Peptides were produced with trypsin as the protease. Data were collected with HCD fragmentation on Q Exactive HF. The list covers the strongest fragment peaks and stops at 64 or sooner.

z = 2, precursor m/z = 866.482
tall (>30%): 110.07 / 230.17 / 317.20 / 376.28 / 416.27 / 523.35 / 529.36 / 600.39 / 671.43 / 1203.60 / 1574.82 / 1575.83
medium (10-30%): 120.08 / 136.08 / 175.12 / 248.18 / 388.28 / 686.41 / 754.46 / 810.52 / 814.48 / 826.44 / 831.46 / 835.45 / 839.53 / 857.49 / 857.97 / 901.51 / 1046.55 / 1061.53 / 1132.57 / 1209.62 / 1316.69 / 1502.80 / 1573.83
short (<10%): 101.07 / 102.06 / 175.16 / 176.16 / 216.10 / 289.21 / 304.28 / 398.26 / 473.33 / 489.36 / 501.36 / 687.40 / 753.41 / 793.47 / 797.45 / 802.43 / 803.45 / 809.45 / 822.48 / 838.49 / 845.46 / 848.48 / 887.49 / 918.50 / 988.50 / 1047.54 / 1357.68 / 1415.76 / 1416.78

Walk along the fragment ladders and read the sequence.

A precursor at m/z 866.482 with charge 2+ means a neutral mass of 1730.949 Da.

y series, read from the C-terminus, starting from water plus a proton (19.018):
y1 376.28: +357.26 = K(+229.16)
y2 523.35: +147.07 = F
y3 686.41: +163.06 = Y
y4 814.48: +128.07 = Q
y5 901.51: +87.03 = S
y6 1061.53: +160.02 = C(+57.02)
y7 1132.57: +71.04 = A
y8 1203.60: +71.03 = A
y9 1316.69: +113.09 = L/I
y10 1415.76: +99.07 = V
MH+ exceeds the last y ion by 316.20, corresponding to S with the terminal +229.16

From the N-terminus, the b series, with one proton (1.007) as its origin:
b1 317.20: +316.19 = S with the terminal +229.16
b2 416.27: +99.07 = V
b3 529.36: +113.09 = L/I
b4 600.39: +71.03 = A
b5 671.43: +71.04 = A
b6 831.46: +160.03 = C(+57.02)
b7 918.50: +87.04 = S
b8 1046.55: +128.05 = Q
b9 1209.62: +163.07 = Y
MH+ less water exceeds the last b ion by 504.33, corresponding to a gap that could be F + K(+229.16)

The match is the peptide (tmt)-SVLAAC(cam)SQYFK(tmt). Its calculated mass is 1730.943 Da. These steps cannot tell L from I.

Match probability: 99%
Labelled peaks:
376.28 → y1
523.35 → y2
686.41 → y3
814.48 → y4
901.51 → y5
1061.53 → y6
1132.57 → y7
1203.60 → y8
1316.69 → y9
1415.76 → y10
317.20 → b1
416.27 → b2
529.36 → b3
600.39 → b4
671.43 → b5
831.46 → b6
918.50 → b7
1046.55 → b8
1209.62 → b9
398.26 → b2-H2O
289.21 → a1
388.28 → a2
501.36 → a3
857.49 → precursor-H2O^2
857.97 → precursor-NH3^2
216.10 → internal SQ
101.07 → immonium Q
120.08 → immonium F
136.08 → immonium Y
230.17 → cleaved tag